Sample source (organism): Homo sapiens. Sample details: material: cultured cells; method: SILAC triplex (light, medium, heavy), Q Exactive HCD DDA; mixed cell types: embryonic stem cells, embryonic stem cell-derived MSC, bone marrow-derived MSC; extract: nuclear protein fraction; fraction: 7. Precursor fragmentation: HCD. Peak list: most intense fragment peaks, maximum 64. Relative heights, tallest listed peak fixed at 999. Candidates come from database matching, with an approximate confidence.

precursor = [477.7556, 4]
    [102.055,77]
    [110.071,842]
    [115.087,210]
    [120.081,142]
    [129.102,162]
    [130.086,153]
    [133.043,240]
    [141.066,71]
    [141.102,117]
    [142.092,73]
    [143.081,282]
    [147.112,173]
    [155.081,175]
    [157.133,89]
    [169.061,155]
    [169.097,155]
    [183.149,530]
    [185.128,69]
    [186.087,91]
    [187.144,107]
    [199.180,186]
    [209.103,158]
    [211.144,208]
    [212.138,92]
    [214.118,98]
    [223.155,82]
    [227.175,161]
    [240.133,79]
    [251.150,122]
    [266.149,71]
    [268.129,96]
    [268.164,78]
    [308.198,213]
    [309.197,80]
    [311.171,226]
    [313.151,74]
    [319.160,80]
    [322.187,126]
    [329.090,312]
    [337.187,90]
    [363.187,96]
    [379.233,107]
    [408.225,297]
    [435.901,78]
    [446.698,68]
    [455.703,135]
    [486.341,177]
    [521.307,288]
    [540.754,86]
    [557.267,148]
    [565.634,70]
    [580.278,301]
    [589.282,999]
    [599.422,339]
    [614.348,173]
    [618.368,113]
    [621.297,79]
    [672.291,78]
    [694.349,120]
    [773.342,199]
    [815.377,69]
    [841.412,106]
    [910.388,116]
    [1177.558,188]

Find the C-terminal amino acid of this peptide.
That is lysine (K).

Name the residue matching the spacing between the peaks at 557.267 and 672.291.
They sit 115.024 apart, and that matches aspartate (D) (residue mass 115.027).

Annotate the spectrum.
m/z 147.112: y_1 +K
m/z 363.187: y_3 +SE
m/z 557.267: y_5 +GH
m/z 672.291: y_6 +D
m/z 773.342: y_7 +T
m/z 455.703: y_8^2+ +H
m/z 540.754: y_10^2+ +GL
m/z 1177.558: y_11 +P
m/z 589.282: y_11^2+
m/z 694.349: y_13^2+ +PL
m/z 565.634: y_16^3+ +PPL
m/z 143.081: b_2 +AA
m/z 214.118: b_3 +A
m/z 311.171: b_4 +P
m/z 408.225: b_5 +P
m/z 521.307: b_6 +L
m/z 129.102: y_1-H2O
m/z 130.086: y_1-NH3
m/z 446.698: y_8-H2O^2+
m/z 580.278: y_11-H2O^2+
m/z 115.087: a_2
m/z 141.102: AP-CO internal
m/z 155.081: PG internal
m/z 169.097: AP internal
m/z 183.149: PL-CO internal
m/z 211.144: PL internal
m/z 223.155: LH-CO internal
m/z 240.133: AAP internal
m/z 251.150: LH internal
m/z 266.149: APP internal
m/z 268.164: LPG internal
m/z 308.198: PPL internal
m/z 337.187: AAPP internal
m/z 379.233: APPL internal
m/z 621.297: PGLHTD internal
m/z 102.055: E immonium
m/z 110.071: H immonium

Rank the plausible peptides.
AAAPPLPLPGLHTDGHSEK
Reliability: 99%
Lower-ranked matches: none in contention

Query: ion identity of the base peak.
m/z 589.282 is due to y_11^2+, that is, the last 11 residues (PGLHTDGHSEK), charge 2+.